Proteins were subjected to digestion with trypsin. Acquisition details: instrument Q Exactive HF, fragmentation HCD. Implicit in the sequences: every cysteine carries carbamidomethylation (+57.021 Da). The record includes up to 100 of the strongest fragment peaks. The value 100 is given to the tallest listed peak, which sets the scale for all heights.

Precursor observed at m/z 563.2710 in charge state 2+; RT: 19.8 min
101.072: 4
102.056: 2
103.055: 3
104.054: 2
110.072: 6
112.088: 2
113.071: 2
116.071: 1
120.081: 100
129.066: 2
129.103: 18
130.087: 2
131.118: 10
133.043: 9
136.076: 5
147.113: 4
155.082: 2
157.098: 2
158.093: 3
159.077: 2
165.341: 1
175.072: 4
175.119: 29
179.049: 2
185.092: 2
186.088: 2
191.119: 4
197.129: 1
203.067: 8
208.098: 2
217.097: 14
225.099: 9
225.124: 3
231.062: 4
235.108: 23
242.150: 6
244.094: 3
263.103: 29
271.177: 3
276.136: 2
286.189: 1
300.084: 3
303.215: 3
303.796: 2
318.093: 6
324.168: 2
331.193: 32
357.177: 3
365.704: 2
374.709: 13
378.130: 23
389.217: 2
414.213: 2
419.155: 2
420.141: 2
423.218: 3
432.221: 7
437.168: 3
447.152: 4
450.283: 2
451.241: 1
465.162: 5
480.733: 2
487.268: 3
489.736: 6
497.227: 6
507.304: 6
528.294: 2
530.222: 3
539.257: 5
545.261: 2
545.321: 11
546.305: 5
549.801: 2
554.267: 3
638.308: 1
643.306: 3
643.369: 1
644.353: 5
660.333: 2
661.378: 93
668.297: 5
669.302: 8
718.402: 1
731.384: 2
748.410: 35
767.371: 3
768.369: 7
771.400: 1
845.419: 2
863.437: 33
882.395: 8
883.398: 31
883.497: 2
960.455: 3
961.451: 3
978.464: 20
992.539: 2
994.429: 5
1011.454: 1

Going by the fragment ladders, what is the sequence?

The 2+ precursor at m/z 563.2710 corresponds to a neutral mass of 1124.527 Da.

y fragments, read from the C-terminus, starting with one water and one proton (19.018):
y1 175.119: +156.101 = R
y2 303.215: +128.096 = K
y3 450.283: +147.068 = F
y4 507.304: +57.021 = G
y6 661.378: +154.074 = a gap (could be G + P, in either order)
y7 748.410: +87.032 = S
y8 863.437: +115.027 = D
y9 978.464: +115.027 = D
Whole peptide (MH+) minus the last y ion: 147.07 = F

b series, read from the N-terminus, starting from a proton (1.007):
b2 263.103: +262.096 = a gap (could be D + F, or M + M, in either order)
b3 378.130: +115.027 = D
b4 465.162: +87.032 = S

The steps fix FDDS{154.074}GFKR, where a mass stands for residues that they leave open.

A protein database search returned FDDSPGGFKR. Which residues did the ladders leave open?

154.074 Da is PG, whose residues add up to 154.074.
Whole peptide: calculated 1124.525 Da, measured 1124.527.

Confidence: confident
Matched peaks:
imm(F)	120.08
y6	661.38
y7	748.41
y8	863.44
y6(2+)	331.19
b2	263.10
y1	175.12
b3	378.13
a2	235.11
y9	978.46
y7(2+)	374.71
internal-DS	203.07
y8(2+)	432.22
y9(2+)	489.74
y4	507.30
internal-DDS	318.09
y6-NH3	644.35
b4	465.16
internal-DD	231.06
b4-H2O	447.15
internal-DS-CO	175.07
y8-H2O(2+)	423.22
y1-NH3	158.09
internal-PGGFK	487.27
internal-DDS-H2O	300.08
y9-H2O iso1	961.45
y2	303.22
precursor-H2O(2+)	554.27
a4	437.17
y9-H2O	960.46
y7-H2O(2+)	365.70
y9-H2O(2+)	480.73
imm(R-NH3)	112.09
y3	450.28
y8-H2O	845.42
internal-SP-CO	157.10
y7-NH3	731.38
internal-SP	185.09
internal-PG	155.08
y2-NH3	286.19